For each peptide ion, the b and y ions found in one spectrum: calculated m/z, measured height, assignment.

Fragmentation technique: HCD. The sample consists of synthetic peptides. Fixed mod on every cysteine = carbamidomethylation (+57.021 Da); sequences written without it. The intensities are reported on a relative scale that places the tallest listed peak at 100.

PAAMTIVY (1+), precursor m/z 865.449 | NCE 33
```text
169.097 -> I=26 = b2
182.081 -> I=2 = y1
240.134 -> I=100 = b3
281.150 -> I=4 = y2
371.175 -> I=39 = b4
472.222 -> I=57 = b5
585.307 -> I=26 = b6
684.375 -> I=8 = b7
```

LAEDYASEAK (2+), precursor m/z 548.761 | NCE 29
```text
147.113 -> I=6 = y1
185.128 -> I=57 = b2
218.150 -> I=11 = y2
314.171 -> I=5 = b3
334.666 -> I=3 = y6++
347.193 -> I=6 = y3
429.198 -> I=4 = b4
434.225 -> I=20 = y4
505.262 -> I=22 = y5
668.325 -> I=26 = y6
783.352 -> I=43 = y7
912.395 -> I=100 = y8
983.432 -> I=59 = y9
```

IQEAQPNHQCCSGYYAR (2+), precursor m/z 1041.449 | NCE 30
```text
175.119 -> I=6 = y1
242.150 -> I=38 = b2
246.156 -> I=4 = y2
371.193 -> I=30 = b3
409.219 -> I=6 = y3
442.230 -> I=34 = b4
570.288 -> I=13 = b5
629.304 -> I=4 = y5
651.261 -> I=19 = y10++
716.336 -> I=5 = y6
756.809 -> I=68 = y12++
856.357 -> I=23 = y14++
876.367 -> I=11 = y7
918.443 -> I=14 = b8
920.878 -> I=25 = y15++
984.907 -> I=6 = y16++
1036.397 -> I=29 = y8
1046.501 -> I=6 = b9
1164.456 -> I=30 = y9
1301.515 -> I=18 = y10
1415.558 -> I=4 = y11
1512.611 -> I=100 = y12
1640.669 -> I=6 = y13
```

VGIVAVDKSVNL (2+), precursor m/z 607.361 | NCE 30
```text
132.102 -> I=7 = y1
157.097 -> I=9 = b2
246.145 -> I=21 = y2
270.181 -> I=100 = b3
345.213 -> I=1 = y3
369.250 -> I=17 = b4
432.245 -> I=1 = y4
440.287 -> I=22 = b5
472.774 -> I=2 = y9++
539.355 -> I=5 = b6
541.814 -> I=2 = b11++
560.340 -> I=10 = y5
654.382 -> I=3 = b7
675.367 -> I=34 = y6
774.436 -> I=43 = y7
782.477 -> I=2 = b8
845.473 -> I=80 = y8
869.509 -> I=8 = b9
944.541 -> I=40 = y9
968.578 -> I=6 = b10
1057.625 -> I=1 = y10
1082.620 -> I=3 = b11
1114.647 -> I=7 = y11
```